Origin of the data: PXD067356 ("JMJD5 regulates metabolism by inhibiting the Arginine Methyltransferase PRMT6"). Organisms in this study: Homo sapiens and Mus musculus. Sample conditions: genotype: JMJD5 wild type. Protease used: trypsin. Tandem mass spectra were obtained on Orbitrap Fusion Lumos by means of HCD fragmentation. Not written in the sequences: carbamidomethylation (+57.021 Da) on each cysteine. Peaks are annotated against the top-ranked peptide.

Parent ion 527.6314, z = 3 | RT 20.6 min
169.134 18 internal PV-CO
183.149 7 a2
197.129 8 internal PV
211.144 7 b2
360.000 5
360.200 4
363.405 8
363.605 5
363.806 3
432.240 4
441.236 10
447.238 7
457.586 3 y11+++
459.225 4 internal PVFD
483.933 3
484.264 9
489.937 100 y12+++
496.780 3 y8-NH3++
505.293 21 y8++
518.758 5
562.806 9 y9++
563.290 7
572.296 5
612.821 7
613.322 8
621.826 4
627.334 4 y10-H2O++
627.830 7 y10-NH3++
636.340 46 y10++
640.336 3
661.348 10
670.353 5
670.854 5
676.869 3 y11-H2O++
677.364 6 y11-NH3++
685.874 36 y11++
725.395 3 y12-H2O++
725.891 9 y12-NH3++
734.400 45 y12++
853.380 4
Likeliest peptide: IPVFDAGHERRRK, 0.90
Modifications: none
Formula: C69H113N25O18
Intensity explained: 74%
Bond coverage: 5 of 12
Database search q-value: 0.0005
Residues whose order the peaks leave open: A6-K13